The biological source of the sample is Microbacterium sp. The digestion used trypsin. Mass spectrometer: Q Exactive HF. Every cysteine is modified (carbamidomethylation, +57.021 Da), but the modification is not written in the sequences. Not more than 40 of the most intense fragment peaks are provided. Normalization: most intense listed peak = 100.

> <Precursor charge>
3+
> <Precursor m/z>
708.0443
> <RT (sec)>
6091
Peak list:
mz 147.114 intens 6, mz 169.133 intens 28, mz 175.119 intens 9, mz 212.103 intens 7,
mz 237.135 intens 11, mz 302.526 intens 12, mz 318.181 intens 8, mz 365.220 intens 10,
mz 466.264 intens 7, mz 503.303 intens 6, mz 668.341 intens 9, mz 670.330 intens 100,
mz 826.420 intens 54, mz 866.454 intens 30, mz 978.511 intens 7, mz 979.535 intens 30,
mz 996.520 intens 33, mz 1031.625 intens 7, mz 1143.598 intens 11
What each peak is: 147.114 -> y1+, 212.103 -> NP internal, 237.135 -> b2+, 318.181 -> LFG internal, 365.220 -> y3+, 466.264 -> y4+, 668.341 -> y6+, 670.330 -> b6+, 826.420 -> y8+, 866.454 -> b8+, 978.511 -> y10-H2O+, 979.535 -> b9+, 996.520 -> y10+, 1143.598 -> y11+
Ranking:
1. VHGVYNPVLFGLGTAMTFAK, 99%
Molecular formula: C100H152N24O25S
Precursor error: +1.4 ppm
Matched intensity: 84%
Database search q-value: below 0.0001
Neutral mass: 2121.111 Da